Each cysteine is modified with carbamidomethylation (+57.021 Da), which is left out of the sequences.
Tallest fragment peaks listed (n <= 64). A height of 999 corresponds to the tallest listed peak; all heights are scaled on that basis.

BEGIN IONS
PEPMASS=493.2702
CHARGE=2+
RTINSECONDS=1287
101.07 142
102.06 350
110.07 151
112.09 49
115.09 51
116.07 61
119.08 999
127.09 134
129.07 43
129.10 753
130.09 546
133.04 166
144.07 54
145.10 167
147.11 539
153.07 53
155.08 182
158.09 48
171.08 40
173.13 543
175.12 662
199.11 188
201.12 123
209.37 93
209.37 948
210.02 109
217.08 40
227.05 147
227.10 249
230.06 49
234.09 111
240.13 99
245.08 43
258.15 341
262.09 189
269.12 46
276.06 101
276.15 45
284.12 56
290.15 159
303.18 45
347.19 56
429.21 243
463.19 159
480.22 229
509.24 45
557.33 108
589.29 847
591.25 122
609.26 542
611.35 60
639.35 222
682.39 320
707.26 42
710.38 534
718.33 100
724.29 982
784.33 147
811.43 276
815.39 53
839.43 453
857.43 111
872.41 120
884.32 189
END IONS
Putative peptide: [Acetyl]-TERPLAEK
Posterior probability: 99%
Elemental formula: C42H72N12O15
Theoretical neutral mass: 984.5240 Da
Bond coverage: 5 of 7
Precursor neutral mass: 984.526 Da
Peak annotations:
immonium E: 102.06
immonium R-NH3: 112.09
a1: 116.07
y1-H2O: 129.10
y1-NH3: 130.09
b1: 144.07
y1: 147.11
y2-H2O: 258.15
y2: 276.15
y3: 347.19
b3: 429.21
b4-NH3: 509.24
y5: 557.33
a5: 611.35
b5: 639.35
a6: 682.39
b6: 710.38
a7: 811.43
b7: 839.43

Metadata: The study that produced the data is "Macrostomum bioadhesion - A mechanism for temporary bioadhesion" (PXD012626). Species: Macrostomum lignano. Sample details: strain: DV1; material: tail tissue; extract: deglycosylated. Digestion enzyme: trypsin. Mass spectrometer Q Exactive, fragmentation HCD.